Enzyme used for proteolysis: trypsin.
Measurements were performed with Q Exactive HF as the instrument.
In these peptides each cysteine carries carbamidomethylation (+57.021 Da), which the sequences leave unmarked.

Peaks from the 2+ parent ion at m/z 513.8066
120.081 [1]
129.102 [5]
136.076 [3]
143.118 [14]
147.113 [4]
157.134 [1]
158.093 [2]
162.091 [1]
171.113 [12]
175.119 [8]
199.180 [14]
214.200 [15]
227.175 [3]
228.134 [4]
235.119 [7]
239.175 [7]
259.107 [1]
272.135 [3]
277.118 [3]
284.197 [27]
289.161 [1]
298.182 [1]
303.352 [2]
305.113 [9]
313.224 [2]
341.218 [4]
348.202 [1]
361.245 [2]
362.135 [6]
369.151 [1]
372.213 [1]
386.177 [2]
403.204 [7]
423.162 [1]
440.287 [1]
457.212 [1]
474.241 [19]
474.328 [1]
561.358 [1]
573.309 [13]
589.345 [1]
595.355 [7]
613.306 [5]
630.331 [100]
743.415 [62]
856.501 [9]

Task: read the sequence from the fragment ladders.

Neutral mass 1025.599 Da (precursor m/z 513.8066, 2+).

Starting from water plus a proton (19.018), the y series reads from the C-terminus:
y1 175.119: +156.101 = R
y2 289.161: +114.042 = N
y3 403.204: +114.043 = N
y4 474.241: +71.037 = A
y5 573.309: +99.068 = V
y6 630.331: +57.022 = G
y7 743.415: +113.084 = L/I
y8 856.501: +113.086 = L/I
How far from the last y ion to MH+? 170.10 = a gap that fits A + V, or G + L/I (order open)

b ladder, read from the N-terminal end, beginning with a proton (1.007):
b2 171.113: +170.106 = a gap that fits A + V, or G + L/I (order open)
b3 284.197: +113.084 = L/I

Result: (170.106 Da)LLGVANNR, incomplete where a mass is shown. Each L may be isoleucine.

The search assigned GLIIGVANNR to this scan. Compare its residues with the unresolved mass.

GL accounts for the 170.106 gap (calc. 170.106).
Whole peptide: calculated 1025.598 Da, measured 1025.599.

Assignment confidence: 99%
Fragment ions:
- 175.119: y1
- 289.161: y2
- 403.204: y3
- 474.241: y4
- 573.309: y5
- 630.331: y6
- 743.415: y7
- 372.213: y7++
- 856.501: y8
- 171.113: b2
- 284.197: b3
- 158.093: y1-NH3
- 272.135: y2-NH3
- 386.177: y3-NH3
- 457.212: y4-NH3
- 613.306: y6-NH3
- 143.118: a2
- 199.180: int(LI-CO)
- 227.175: int(LI)
- 228.134: int(GVA)
- 341.218: int(IGVA)